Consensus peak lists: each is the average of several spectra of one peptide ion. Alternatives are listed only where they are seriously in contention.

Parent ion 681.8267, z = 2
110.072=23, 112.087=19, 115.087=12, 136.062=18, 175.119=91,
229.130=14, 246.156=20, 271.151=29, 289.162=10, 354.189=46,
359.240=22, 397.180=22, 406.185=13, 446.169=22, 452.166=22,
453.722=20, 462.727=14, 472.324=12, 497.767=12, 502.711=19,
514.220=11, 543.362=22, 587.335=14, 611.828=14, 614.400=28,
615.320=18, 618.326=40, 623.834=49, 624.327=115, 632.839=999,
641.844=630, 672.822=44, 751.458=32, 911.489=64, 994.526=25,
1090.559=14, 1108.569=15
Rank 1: GGRT[Phospho]C[Carbamidomethyl]HAAIIAR 99%
Calculated monoisotopic mass: 1361.6388 Da | Matched intensity: 63% | Bonds covered: 9 of 11 | Source protein: Phosphoenolpyruvate synthase (ppsA, P23538) | Organism: Escherichia coli
Marked peaks:
mz,ion
110.072,H immonium
112.087,R-NH3 immonium
175.119,y1
229.130,y2-NH3
246.156,y2
271.151,b3
354.189,b4-H3PO4
359.240,y3
397.180,b8-H3PO4++
446.169,b8++
452.166,b4
453.722,b9-H3PO4++
472.324,y4
497.767,y9-H3PO4++
502.711,b9++
514.220,b5-H3PO4
543.362,y5
614.400,y6
632.839,p-H3PO4++
672.822,p-H2O++
751.458,y7
911.489,y8
994.526,y9-H3PO4
1090.559,b11-H3PO4

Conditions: Species sampled: Escherichia coli. Ions fragmented via HCD.